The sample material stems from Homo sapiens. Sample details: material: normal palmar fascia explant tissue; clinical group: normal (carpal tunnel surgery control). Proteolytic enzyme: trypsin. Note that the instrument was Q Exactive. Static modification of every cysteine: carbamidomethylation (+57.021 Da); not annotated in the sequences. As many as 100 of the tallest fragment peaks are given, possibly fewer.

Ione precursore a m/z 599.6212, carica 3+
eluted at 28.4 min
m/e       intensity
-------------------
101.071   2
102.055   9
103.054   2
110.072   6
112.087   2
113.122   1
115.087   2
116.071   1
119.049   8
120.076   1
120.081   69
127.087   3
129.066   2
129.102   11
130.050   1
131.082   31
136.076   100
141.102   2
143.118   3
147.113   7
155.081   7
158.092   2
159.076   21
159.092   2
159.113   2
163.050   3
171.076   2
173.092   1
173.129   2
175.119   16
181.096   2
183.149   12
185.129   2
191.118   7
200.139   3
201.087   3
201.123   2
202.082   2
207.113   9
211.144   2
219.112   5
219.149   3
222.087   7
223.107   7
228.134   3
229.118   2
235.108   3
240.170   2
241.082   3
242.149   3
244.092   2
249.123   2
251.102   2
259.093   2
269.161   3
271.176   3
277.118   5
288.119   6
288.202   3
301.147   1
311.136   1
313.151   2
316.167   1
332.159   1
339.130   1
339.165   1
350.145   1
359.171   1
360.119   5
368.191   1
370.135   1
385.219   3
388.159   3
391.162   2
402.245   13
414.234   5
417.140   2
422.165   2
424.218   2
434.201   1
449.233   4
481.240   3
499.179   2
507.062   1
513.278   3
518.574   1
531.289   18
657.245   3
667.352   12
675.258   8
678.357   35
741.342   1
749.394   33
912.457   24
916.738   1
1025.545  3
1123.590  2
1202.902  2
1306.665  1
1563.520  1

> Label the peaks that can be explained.
175.119: y1
288.202: y2
402.245: y3
531.289: y4
678.357: y5
749.394: y6
912.457: y7
1025.545: y8
513.278: y8(2+)
159.076: b2
288.119: b3
675.258: b7
158.092: y1-NH3
271.176: y2-NH3
385.219: y3-NH3
657.245: b7-H2O
131.082: a2
127.087: int(GP-CO)
155.081: int(GP)
173.092: int(AE-CO)
183.149: int(PI-CO)
191.118: int(AF-CO)
200.139: int(NL-CO)
201.087: int(AE)
202.082: int(SN)
207.113: int(YA-CO)
211.144: int(PI)
219.112: int(AF)
228.134: int(NL)
235.108: int(YA)
241.082: int(EE-H2O)
244.092: int(EN)
249.123: int(FE-CO)
259.093: int(EE)
277.118: int(FE)
391.162: int(FEN)
102.055: Imm-E
112.087: Imm-R-NH3
120.081: Imm-F
136.076: Imm-Y

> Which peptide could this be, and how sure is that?
SAEESNGPIYAFENLR (prob. 99%)

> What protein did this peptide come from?
Cartilage intermediate layer protein 1 (CILP, O75339), residues 885 to 900.

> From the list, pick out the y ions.
y1, y2, y3, y4, y5, y6, y7 and y8.

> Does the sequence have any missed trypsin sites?
No missed cleavages.

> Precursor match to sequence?
+2.3 ppm, based on a calculated m/z of 599.6198.